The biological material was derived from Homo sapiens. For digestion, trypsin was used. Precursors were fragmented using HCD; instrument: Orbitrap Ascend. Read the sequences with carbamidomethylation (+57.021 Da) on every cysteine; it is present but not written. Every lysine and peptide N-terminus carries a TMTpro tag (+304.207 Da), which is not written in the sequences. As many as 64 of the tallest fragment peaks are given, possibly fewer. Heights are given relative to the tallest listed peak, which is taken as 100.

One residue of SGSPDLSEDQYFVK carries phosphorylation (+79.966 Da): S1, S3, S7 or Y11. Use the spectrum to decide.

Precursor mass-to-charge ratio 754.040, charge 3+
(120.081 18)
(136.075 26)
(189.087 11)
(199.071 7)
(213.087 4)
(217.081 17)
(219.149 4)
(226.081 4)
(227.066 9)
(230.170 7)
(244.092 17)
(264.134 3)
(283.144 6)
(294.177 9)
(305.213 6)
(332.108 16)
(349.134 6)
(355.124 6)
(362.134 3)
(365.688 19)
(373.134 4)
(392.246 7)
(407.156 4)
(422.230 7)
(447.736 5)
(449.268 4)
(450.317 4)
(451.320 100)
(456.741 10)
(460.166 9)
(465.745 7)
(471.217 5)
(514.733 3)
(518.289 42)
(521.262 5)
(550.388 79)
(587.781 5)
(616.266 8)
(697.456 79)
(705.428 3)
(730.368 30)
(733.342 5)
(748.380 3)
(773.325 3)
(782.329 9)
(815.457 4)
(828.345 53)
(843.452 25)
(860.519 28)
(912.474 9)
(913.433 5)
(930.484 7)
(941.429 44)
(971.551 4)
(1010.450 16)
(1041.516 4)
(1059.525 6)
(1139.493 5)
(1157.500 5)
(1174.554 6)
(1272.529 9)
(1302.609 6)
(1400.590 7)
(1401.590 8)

Position of the modification: S3. Written out: SGS[+79.9663]PDLSEDQYFVK. Ion evidence (b_1+ at 392.246 and b_2+ at 449.268) fits S3, not S1. The site that agrees with b_3+ at 616.266, b_5+ at 828.345 and b_6+ at 941.429 is S3 and not S7. S3 fits b_5+ at 828.345, y_4+ at 860.519 and b_6+ at 941.429; the alternative, Y11, fails to.

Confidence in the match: firm, 99%
Interpreted peaks: 120.08 F immonium; 136.08 Y immonium; 189.09 internal SE-CO; 199.07 internal SE-H2O; 213.09 internal PD; 217.08 internal SE; 244.09 internal DQ; 305.21 cleaved tag; 332.11 internal SED; 355.12 internal EDQ-H2O; 373.13 internal EDQ; 392.25 b_1+; 407.16 internal DQY; 449.27 b_2+; 451.32 y_1+; 460.17 internal SEDQ; 518.29 b_3-H3PO4+; 550.39 y_2+; 616.27 b_3+; 697.46 y_3+; 730.37 b_5-H3PO4+; 828.35 b_5+; 843.45 b_6-H3PO4+; 860.52 y_4+; 913.43 a_6+; 930.48 b_7-H3PO4+; 941.43 b_6+; 971.55 y_5-NH3+; 1010.45 b_7-H2O+; 1059.53 b_8-H3PO4+; 1139.49 b_8-H2O+; 1157.50 b_8+; 1174.55 b_9-H3PO4+; 1272.53 b_9+; 1302.61 b_10-H3PO4+; 1400.59 b_10+; 1401.59 b_10+ 13C